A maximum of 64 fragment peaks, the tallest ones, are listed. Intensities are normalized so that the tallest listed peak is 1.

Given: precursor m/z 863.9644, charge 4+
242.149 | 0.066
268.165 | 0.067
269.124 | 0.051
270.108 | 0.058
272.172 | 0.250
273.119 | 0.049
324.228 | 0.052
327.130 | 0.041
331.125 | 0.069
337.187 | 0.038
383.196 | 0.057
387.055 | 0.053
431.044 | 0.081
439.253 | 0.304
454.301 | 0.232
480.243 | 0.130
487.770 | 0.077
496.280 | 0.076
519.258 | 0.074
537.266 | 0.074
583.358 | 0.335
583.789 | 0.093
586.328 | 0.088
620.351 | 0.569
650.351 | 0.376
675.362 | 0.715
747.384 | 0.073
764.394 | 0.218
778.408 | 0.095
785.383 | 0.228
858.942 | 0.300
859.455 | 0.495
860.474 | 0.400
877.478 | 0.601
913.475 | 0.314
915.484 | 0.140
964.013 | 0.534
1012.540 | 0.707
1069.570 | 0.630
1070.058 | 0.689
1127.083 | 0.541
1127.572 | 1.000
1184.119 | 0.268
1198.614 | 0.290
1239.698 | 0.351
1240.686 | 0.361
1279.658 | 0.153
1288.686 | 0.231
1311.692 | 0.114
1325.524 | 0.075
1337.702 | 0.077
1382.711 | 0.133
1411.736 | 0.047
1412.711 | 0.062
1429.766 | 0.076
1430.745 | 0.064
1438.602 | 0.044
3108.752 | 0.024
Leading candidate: QVPLGPDGLPLLDGGPPLGSFADGPLDRHYLLR 0.90
Modifications: none | Chemical formula: C158H246N42O45 | Monoisotopic mass: 3451.8252 Da | Explained intensity: 53% | Bonds covered: 9 of 32 | Protein's organism: Mus musculus | Neutral mass: 3451.828 Da | Residues the ladder does not order: Q1-G8, P10-L12, G19-D23, G24-R33
Identified fragments: 1239.698 y10, 620.351 y10++, 858.942 y15++, 915.484 y16++, 964.013 y17++, 1012.540 y18++, 675.362 y18+++, 1069.570 y20++, 1127.083 y21++, 1288.686 y24++, 859.455 y24+++, 764.394 b8, 877.478 b9, 1429.766 b15, 1337.702 y11-NH3, 778.408 y13-NH3++, 268.165 internal-PLG, 270.108 internal-GPD, 324.228 internal-LPL, 327.130 internal-GPDG, 383.196 internal-LGPD, 439.253 internal-PLLD, 480.243 internal-PLGPD, 496.280 internal-PLLDG, 537.266 internal-PLGPDG
Likely interfering peptide: ITHEVDELTQIIADVSQDPTLPR/3 at m/z 864.12, with 272.172 y2, 583.358 y5, 913.475 y8, 1127.572 y10, 1198.614 y11, 1279.658 b11, 1311.692 y12

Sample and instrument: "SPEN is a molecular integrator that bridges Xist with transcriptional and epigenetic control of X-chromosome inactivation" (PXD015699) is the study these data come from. The biological source of the sample is Mus musculus. The sample: material: nuclear extract; extract: GFP-trap immunoprecipitate. Digestion was done with trypsin. Instrument = Q Exactive HF-X; fragmentation = HCD.